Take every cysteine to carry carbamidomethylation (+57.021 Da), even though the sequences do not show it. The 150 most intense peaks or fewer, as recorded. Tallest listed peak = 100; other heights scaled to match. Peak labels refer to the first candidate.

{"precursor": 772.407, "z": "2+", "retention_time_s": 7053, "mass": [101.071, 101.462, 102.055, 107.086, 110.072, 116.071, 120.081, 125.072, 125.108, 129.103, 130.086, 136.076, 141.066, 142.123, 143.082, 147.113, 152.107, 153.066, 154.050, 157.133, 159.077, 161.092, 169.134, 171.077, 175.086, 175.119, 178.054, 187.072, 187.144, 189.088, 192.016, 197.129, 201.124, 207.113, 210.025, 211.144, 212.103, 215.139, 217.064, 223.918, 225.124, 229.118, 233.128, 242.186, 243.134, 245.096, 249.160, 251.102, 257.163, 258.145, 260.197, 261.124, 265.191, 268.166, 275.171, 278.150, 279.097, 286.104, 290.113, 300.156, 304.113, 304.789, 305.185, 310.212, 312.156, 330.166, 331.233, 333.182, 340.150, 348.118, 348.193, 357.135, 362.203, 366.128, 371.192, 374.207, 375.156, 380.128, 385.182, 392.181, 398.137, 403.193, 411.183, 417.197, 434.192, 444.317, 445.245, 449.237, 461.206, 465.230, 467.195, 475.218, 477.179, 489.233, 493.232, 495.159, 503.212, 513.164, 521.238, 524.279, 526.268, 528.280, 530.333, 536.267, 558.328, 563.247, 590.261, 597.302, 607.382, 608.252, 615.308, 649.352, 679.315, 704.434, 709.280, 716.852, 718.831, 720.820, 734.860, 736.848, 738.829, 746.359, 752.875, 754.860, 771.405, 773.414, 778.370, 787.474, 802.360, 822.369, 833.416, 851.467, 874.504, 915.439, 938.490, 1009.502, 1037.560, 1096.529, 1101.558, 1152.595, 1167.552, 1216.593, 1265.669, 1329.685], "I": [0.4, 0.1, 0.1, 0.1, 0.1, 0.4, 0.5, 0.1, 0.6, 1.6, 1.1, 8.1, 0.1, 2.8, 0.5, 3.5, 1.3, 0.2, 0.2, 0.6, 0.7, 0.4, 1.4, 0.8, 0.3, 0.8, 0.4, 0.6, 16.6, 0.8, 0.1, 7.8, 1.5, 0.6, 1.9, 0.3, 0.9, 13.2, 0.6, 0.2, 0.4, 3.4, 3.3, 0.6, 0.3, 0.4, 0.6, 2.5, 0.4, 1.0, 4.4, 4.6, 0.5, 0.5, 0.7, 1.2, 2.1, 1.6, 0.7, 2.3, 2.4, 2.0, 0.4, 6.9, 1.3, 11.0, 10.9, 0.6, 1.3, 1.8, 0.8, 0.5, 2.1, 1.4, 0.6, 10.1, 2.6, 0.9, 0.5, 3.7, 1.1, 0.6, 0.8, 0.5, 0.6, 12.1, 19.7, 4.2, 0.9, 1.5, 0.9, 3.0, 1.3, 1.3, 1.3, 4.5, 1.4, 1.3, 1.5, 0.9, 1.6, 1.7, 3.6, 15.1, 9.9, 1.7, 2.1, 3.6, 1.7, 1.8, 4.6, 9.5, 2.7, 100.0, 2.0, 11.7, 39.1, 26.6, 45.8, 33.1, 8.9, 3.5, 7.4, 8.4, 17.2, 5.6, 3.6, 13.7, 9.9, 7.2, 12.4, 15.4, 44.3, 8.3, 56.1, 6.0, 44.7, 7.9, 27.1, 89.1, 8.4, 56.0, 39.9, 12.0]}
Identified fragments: 147.113 y1 +K | 260.197 y2 +L | 331.233 y3 +A | 444.317 y4 +L | 607.382 y5 +Y | 704.434 y6 +P | 851.467 y7 +M(+15.99) | 1101.558 y9 +YS | 1216.593 y10 +D | 1329.685 y11 +L | 215.139 b2 +LT | 129.103 y1-18 | 130.086 y1-17 | 242.186 y2-18 | 787.474 y7-64 | 874.504 y8-64 | 1037.560 y9-64 | 1152.595 y10-64 | 1265.669 y11-64 | 197.129 b2-18 | 310.212 b3-18 | 822.369 b7-18 | 187.144 a2 | 312.156 internal TLD-18 | 330.166 internal TLD | 348.118 internal DYS-18 | 348.193 internal YLA | 366.128 internal DYS | 374.207 internal PYL | 380.128 internal YSM(+15.99)-18 | 392.181 internal LDY | 398.137 internal YSM(+15.99) | 445.245 internal PYLA | 493.232 internal TLDY | 513.164 internal DYSM(+15.99) | 558.328 internal PYLAL | 136.076 Y immonium
Candidates, best first: {"LTLDYSM(+15.99)PYLALK": 0.99}
PTMs: oxidation on M7; Chemical formula: C72H114N14O21S; Explained intensity: 57%; From protein: Uncharacterized protein (CHLRE_05g241950v5, A8I528); Location: 109-121; Organism: Chlamydomonas reinhardtii; Precursor neutral mass: 1542.799 Da; Stretches of unproven order: L1-T2, Y5-S6

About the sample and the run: The biological source of the sample is Chlamydomonas reinhardtii. Proteolytic enzyme: trypsin. Tandem mass spectra were obtained on Q Exactive HF.